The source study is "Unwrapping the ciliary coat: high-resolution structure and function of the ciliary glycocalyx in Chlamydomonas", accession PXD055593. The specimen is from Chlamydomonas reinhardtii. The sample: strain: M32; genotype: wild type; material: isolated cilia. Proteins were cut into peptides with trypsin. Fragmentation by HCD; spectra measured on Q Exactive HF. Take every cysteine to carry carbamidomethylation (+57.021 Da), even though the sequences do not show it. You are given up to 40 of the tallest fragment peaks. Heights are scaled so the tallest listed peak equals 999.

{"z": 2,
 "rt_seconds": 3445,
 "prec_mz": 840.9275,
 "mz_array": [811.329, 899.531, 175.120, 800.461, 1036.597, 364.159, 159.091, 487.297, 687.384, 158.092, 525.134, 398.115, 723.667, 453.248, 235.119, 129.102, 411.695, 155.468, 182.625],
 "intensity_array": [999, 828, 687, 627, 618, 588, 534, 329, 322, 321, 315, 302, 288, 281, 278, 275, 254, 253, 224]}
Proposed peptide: WDNQTHVIAESRPK
Est. probability: 0.90
Mods: none; Error: +1.5 ppm; Bond coverage: 5 of 13; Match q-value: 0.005; Protein: Uncharacterized protein (CHLRE_09g392282v5, A0A2K3DE97); Organism: Chlamydomonas reinhardtii; Measured neutral mass: 1679.840 Da
Annotation: y1-H2O at 129.102; W immonium at 159.091; y4 at 487.297; y6 at 687.384; y7 at 800.461; y8 at 899.531; y9 at 1036.597